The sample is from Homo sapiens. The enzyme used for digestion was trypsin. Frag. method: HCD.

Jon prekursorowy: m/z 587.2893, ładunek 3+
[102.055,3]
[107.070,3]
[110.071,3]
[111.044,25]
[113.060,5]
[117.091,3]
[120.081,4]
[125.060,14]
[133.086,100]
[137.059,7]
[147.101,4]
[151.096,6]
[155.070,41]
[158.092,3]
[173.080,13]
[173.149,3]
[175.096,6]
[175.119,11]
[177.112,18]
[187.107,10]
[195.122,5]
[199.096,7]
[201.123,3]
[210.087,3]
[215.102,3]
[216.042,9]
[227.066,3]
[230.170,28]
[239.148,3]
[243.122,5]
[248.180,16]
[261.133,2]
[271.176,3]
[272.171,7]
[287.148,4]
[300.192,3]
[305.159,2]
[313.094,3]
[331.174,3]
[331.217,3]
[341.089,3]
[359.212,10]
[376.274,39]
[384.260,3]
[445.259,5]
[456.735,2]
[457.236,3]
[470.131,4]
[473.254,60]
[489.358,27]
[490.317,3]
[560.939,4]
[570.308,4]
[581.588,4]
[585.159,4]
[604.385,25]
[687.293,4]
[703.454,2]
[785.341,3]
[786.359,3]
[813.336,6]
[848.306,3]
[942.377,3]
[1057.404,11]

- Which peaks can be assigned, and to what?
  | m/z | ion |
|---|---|
| 376.27 | y1 +K[TMT6plex] |
| 489.36 | y2 +L |
| 604.39 | y3 +D |
| 703.45 | y4 +V |
| 359.21 | b1 +[TMT6plex]-E |
| 473.25 | b2 +N |
| 570.31 | b3 +P |
| 813.34 | b4 +Y[Phospho] |
| 942.38 | b5 +E |
| 1057.40 | b6 +D |
| 331.22 | a1 |
| 445.26 | a2 |
| 785.34 | a4 |
| 470.13 | int PY[Phospho]E |
| 585.16 | int PY[Phospho]ED |
| 102.06 | imm(E) |
| 216.04 | imm(Y(ph)) |
| 230.17 | whole tag |

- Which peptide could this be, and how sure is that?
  {"[TMT6plex]-ENPY[Phospho]EDVDLK[TMT6plex]": "99%"}

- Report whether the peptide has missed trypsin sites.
  Missed sites: 0.

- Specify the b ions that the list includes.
  b1, b2, b3, b4, b5 and b6.

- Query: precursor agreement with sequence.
  The m/z calculates to 587.2900, so the error is -1.3 ppm.

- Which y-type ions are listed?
  y1, y2, y3 and y4.